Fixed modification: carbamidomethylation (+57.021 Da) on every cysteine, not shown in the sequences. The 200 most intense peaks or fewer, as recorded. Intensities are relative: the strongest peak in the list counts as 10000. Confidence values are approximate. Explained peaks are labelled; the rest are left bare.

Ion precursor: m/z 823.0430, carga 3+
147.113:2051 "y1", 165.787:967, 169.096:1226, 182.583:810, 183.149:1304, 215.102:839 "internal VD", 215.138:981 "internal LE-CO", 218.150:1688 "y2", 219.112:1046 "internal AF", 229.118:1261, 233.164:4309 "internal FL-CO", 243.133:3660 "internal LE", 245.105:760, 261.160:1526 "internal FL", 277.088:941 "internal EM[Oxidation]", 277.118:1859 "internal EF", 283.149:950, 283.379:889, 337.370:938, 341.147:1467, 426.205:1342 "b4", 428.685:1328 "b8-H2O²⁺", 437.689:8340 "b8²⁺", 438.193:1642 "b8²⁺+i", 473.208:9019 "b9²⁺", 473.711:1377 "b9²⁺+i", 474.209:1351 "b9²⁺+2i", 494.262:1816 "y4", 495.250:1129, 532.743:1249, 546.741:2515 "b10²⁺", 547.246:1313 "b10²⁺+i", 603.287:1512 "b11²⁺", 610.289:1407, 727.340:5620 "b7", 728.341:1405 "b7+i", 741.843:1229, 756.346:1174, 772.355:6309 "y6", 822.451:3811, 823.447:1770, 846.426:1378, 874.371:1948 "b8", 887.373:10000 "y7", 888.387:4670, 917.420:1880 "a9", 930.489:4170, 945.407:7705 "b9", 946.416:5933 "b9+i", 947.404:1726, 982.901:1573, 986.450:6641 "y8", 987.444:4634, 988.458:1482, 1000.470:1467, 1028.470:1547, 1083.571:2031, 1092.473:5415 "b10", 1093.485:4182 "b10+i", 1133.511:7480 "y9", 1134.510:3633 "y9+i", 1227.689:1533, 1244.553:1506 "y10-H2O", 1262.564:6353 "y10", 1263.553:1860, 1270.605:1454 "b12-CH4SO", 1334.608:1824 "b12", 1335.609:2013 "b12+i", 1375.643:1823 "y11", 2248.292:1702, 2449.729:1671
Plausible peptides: {"RPGDTAEM[Oxidation]AFLEFVDYDFEAK": "99%"}
Elemental formula: C111H159N25O37S
Monoisotopic mass: 2466.1049 Da
Mass error: +0.9 ppm
Bonds covered: 13 of 20
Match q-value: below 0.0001
From protein: Large ribosomal subunit protein bL17 (rplQ, Q6MJ37)
Protein positions: 104-124
Stretches of unproven order: R1-D4, T5-E7, Y16-D17, F18-E19

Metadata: The sample: organism: Bdellovibrio bacteriovorus; material: cells; extract: whole cell extract; method: Q Exactive, HCD, 120 min gradient. Protein digestion was performed with trypsin. Fragmentation = HCD.